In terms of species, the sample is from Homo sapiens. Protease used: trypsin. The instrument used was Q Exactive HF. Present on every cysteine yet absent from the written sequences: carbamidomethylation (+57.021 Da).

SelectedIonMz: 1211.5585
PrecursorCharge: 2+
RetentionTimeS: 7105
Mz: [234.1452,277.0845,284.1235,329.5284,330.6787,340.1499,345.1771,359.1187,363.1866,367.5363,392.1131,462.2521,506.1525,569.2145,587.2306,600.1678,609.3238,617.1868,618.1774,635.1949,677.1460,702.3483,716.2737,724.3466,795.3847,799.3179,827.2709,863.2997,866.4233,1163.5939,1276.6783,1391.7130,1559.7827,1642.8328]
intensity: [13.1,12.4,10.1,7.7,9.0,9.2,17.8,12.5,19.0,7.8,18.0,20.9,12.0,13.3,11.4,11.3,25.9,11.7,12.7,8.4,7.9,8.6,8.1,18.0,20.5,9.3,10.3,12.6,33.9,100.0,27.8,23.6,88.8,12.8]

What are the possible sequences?
EVENDEM(+15.99)PADLPSLAADFVESK
Probability: 99%

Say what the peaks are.
1163.5939 → y11
1559.7827 → y15
866.4233 → y8
1276.6783 → y12
609.3238 → y5
1391.7130 → y13
462.2521 → y4
795.3847 → y7
363.1866 → y3
392.1131 → int. DEM(+15.99)
724.3466 → y6
345.1771 → y3-H2O
569.2145 → b5-H2O
234.1452 → y2
1642.8328 → y16-CH4SO
863.2997 → b7
359.1187 → int. END
277.0845 → int. EM(+15.99)
506.1525 → int. NDEM(+15.99)
587.2306 → b5
284.1235 → int. PAD
340.1499 → b3-H2O
716.2737 → b6

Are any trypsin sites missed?
No site was missed.

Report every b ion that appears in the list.
b5, b6 and b7.